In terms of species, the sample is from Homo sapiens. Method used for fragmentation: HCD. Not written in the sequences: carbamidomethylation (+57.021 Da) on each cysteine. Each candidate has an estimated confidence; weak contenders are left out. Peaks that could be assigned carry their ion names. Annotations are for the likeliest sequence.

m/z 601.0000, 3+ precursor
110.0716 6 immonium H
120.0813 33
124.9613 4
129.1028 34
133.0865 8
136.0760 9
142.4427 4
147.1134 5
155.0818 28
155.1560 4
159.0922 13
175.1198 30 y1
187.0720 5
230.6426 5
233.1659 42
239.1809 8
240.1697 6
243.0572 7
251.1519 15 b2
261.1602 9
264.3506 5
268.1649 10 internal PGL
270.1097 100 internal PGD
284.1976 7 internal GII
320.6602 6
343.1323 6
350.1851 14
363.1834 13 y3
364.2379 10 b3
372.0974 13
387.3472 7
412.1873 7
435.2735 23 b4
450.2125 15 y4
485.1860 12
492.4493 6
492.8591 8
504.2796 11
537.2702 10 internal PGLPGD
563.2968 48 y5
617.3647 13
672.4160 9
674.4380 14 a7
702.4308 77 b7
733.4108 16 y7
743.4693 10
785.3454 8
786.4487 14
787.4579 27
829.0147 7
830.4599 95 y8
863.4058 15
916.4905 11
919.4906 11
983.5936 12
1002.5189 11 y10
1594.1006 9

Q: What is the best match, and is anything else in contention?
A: IHLAPGLPGDPGIISGMR
Match confidence: very high, 99%

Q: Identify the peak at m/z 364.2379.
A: The ion at m/z 364.2379 is b3, corresponding to the first 3 residues (IHL), charge 1+.

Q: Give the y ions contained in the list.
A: y1, y3, y4, y5, y7, y8 and y10.